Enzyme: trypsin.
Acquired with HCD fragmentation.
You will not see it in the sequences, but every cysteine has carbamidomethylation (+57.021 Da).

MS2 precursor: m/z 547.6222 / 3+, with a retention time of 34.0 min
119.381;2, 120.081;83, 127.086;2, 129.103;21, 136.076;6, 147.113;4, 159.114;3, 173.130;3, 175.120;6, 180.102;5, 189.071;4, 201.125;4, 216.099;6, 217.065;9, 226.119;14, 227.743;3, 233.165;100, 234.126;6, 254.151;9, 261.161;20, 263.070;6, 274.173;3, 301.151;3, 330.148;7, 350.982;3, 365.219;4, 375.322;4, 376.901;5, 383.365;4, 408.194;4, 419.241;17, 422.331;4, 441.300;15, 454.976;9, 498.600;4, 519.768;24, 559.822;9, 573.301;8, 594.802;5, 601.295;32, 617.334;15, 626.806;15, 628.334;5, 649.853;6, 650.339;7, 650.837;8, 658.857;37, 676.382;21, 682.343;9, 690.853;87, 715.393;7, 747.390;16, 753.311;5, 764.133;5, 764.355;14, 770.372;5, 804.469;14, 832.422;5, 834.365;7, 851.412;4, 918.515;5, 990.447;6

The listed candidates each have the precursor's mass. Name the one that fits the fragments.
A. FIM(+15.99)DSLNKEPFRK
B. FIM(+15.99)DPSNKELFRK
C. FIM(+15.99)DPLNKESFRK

Answer: A
Compare the matched b and y ions: 11 for A, 7 for B and 7 for C.

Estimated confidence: near certain
Assigned peaks: immonium F (120.08), y1-H2O (129.10), y1 (147.11), int(SL-CO) (173.13), int(SL) (201.13), a2 (233.17), b2 (261.16), int(M(+15.99)D) (263.07), y4++ (274.17), b3 (408.19), y12+++ (498.60), y9++ (559.82), y10++ (617.33), y11-CH4SO++ (658.86), y5 (676.38), y11-NH3++ (682.34), y11++ (690.85), y12-CH4SO++ (715.39), y12++ (747.39), y6 (804.47), y7 (918.52)